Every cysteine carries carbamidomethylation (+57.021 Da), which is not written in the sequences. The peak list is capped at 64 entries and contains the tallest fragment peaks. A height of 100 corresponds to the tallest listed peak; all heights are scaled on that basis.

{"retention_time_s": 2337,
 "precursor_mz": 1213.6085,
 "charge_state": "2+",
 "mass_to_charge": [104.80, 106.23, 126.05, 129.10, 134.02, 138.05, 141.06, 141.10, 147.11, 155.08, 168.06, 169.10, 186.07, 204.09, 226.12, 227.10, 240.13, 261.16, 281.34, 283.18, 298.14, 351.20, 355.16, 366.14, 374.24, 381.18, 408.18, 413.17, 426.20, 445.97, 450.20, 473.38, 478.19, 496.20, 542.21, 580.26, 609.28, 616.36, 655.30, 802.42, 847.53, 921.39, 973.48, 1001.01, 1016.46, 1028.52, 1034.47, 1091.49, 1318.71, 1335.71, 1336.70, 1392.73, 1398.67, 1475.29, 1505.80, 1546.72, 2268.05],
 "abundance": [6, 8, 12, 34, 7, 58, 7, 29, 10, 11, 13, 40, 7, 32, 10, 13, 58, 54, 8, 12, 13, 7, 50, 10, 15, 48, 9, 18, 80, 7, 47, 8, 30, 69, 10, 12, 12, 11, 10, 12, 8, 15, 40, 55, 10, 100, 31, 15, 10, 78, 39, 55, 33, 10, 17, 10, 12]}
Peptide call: APAADPGPEDIGPPIPEADELLNK (confidence 0.98)
Formula: C107H168N26O38; Monoisotopic mass: 2425.2013 Da; Error: +0.5 ppm; Bonds covered: 13 of 23; Taxon: Homo sapiens; Neutral mass: 2425.202 Da
Explained peaks: y1 at 147.11, y2 at 261.16, y3 at 374.24, y5 at 616.36, y7 at 802.42, y9 at 1028.52, y12 at 1335.71, y13 at 1392.73, y14 at 1505.80, y19²⁺ at 1001.01, b2 at 169.10, b3 at 240.13, b5 at 426.20, b7 at 580.26, b10 at 921.39, b11 at 1034.47, b12 at 1091.49, b15 at 1398.67, y1-H2O at 129.10, b5-H2O at 408.18, b11-H2O at 1016.46, a2 at 141.10, int(PG) at 155.08, int(PE) at 227.10, int(PEA) at 298.14, int(PAAD) at 355.16, int(PGPE) at 381.18, int(PEAD) at 413.17, int(PGPED) at 496.20, int(PEADE) at 542.21, int(PGPEDI) at 609.28

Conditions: The sample analysed here came from Homo sapiens. Brain homogenized in SDS buffer, ultracentrifuged; pellet solubilized in formic acid; reduced, alkylated, trypsin digested; ERLIC (amine column) fractionation into ~26 fractions; nano C18 LC on Q Exactive, data-dependent HCD top10. Sample conditions: run type: fraction series; material: post-mortem brain tissue; clinical group: dementia; fraction: ERLIC fraction 17. For these spectra the fragmentation method was HCD.